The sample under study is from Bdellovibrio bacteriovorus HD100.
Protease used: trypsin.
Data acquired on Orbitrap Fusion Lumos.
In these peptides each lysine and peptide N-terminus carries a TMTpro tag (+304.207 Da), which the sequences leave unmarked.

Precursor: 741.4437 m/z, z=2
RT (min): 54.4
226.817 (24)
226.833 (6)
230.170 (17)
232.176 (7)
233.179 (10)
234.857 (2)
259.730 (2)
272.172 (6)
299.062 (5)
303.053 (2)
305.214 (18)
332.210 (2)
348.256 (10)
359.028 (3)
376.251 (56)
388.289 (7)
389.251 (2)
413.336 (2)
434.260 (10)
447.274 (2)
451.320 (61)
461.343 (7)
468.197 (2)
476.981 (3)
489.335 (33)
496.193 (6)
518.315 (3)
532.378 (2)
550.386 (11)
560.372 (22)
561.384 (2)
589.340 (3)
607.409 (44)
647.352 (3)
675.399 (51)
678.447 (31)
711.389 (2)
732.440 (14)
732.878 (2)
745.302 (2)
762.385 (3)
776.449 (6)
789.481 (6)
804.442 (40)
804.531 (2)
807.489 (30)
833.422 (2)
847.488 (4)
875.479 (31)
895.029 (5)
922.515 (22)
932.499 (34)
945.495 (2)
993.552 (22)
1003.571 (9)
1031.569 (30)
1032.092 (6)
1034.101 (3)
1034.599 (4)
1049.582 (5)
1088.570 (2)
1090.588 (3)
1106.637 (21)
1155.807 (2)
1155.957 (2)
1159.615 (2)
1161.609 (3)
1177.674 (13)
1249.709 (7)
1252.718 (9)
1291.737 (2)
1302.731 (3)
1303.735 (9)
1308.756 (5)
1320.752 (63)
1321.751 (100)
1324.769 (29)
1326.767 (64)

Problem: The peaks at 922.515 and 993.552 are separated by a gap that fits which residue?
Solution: A gap of 71.037 fits alanine (A), residue mass 71.037.

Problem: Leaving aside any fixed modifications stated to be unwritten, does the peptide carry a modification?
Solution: The answer is no.

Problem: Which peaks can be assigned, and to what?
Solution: [(305.214, "tag ion"), (348.256, "a1+"), (376.251, "b1+"), (451.320, "y1+"), (461.343, "a2+"), (489.335, "b2+"), (532.378, "a3+"), (550.386, "y2+"), (560.372, "b3+"), (607.409, "y3+"), (675.399, "b4+"), (678.447, "y4+"), (732.440, "parent-H2O++"), (776.449, "a5+"), (789.481, "y5-H2O+"), (804.442, "b5+"), (807.489, "y5+"), (847.488, "a6+"), (875.479, "b6+"), (922.515, "y6+"), (932.499, "b7+"), (993.552, "y7+"), (1003.571, "a8+"), (1031.569, "b8+"), (1106.637, "y8+")]

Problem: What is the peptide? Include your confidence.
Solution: {"ALADEAGVK": "secure"}

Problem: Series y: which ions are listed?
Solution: y1, y2, y3, y4, y5, y6, y7 and y8.

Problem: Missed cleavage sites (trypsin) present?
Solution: None.

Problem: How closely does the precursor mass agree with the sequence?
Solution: The m/z calculates to 741.4446, so the error is -1.2 ppm.